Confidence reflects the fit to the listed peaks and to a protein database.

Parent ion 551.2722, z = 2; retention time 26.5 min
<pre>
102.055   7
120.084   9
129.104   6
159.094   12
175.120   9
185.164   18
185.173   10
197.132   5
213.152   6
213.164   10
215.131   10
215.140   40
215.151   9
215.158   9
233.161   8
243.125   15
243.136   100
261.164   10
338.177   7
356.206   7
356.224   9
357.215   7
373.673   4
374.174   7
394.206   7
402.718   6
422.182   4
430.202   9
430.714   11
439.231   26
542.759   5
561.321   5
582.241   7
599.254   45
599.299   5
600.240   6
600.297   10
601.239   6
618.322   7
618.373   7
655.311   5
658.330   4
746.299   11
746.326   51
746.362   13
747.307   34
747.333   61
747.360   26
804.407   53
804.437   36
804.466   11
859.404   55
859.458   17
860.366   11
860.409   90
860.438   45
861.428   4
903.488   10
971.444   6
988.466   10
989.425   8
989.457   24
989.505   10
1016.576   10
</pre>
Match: LEIFC[Carbamidomethyl]TYR [0.99]
Chemical formula: C50H76N12O14S
Error: -2.4 ppm
Explained intensity: 36%
Precursor neutral mass: 1100.530 Da
Residues the ladder does not order: none
Labelled peaks: y1+ = 175.120 | y2+ = 338.177 | y3+ = 439.231 | y4+ = 599.254 | y5+ = 746.326 | y5++ = 373.673 | y6+ = 859.404 | y7+ = 988.466 | b2+ = 243.136 | b3+ = 356.224 | y4-NH3+ = 582.241 | y7-NH3+ = 971.444 | b6-H2O+ = 746.362 | a2+ = 215.140 | precursor-NH3++ = 542.759 | Imm-E = 102.055

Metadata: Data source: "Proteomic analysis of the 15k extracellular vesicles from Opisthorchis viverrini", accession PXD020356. Sample source (organism): Opisthorchis viverrini. The sample: material: extracellular vesicles pelleting at 15,000 g (microvesicles); extract: EV cargo (luminal) proteins. Proteins were cut into peptides with trypsin. Recorded on TripleTOF 6600.